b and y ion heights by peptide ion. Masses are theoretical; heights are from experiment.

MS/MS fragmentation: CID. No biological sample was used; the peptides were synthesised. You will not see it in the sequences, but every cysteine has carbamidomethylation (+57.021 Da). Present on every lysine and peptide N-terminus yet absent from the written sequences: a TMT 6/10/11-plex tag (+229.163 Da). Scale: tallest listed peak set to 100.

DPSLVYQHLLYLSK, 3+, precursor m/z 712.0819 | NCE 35
m=288.700 h=1 = y3^2,
m=345.197 h=8 = b1,
m=376.276 h=57 = y1,
m=426.773 h=1 = y5^2,
m=463.308 h=59 = y2,
m=529.282 h=5 = b3,
m=551.845 h=11 = y7^2,
m=576.392 h=57 = y3,
m=585.311 h=98 = b8^2,
m=615.874 h=5 = y8^2,
m=641.853 h=95 = b9^2,
m=642.366 h=75 = b4,
m=697.406 h=60 = y9^2,
m=698.395 h=80 = b10^2,
m=739.455 h=76 = y4,
m=741.434 h=18 = b5,
m=779.927 h=100 = b11^2,
m=803.482 h=11 = y11^2,
m=836.469 h=26 = b12^2,
m=846.998 h=2 = y12^2,
m=852.539 h=68 = y5,
m=879.985 h=28 = b13^2,
m=895.524 h=25 = y13^2,
m=904.498 h=14 = b6,
m=965.623 h=20 = y6,
m=1032.556 h=23 = b7,
m=1102.682 h=3 = y7,
m=1169.615 h=2 = b8

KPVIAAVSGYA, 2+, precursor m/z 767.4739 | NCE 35
m=253.118 h=1 = y2,
m=397.172 h=2 = y4,
m=484.339 h=29 = b5^2,
m=496.240 h=1 = y5,
m=519.857 h=88 = b6^2,
m=569.392 h=100 = b7^2,
m=587.428 h=17 = b1,
m=612.908 h=45 = b8^2,
m=638.314 h=2 = y7,
m=641.418 h=77 = b9^2,
m=722.950 h=85 = b10^2,
m=783.549 h=5 = b3,
m=896.633 h=8 = b4,
m=947.520 h=3 = y10,
m=967.670 h=9 = b5,
m=1038.708 h=13 = b6,
m=1137.776 h=14 = b7,
m=1224.808 h=2 = b8,
m=1281.829 h=3 = b9

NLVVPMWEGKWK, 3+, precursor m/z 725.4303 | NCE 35
m=344.213 h=19 = b1,
m=376.276 h=15 = y1,
m=457.297 h=26 = b2,
m=460.310 h=4 = y3^2,
m=488.821 h=33 = y4^2,
m=553.342 h=11 = y5^2,
m=556.366 h=43 = b3,
m=562.355 h=15 = y2,
m=646.382 h=16 = y6^2,
m=655.434 h=56 = b4,
m=711.902 h=3 = y7^2,
m=752.487 h=1 = b5,
m=760.428 h=100 = y8^2,
m=806.968 h=18 = b10^2,
m=859.497 h=25 = y10^2,
m=883.527 h=8 = b6,
m=900.008 h=8 = b11^2,
m=916.039 h=2 = y11^2,
m=919.613 h=2 = y3,
m=976.634 h=9 = y4,
m=1105.677 h=5 = y5,
m=1198.649 h=5 = b8,
m=1291.756 h=2 = y6,
m=1519.850 h=5 = y8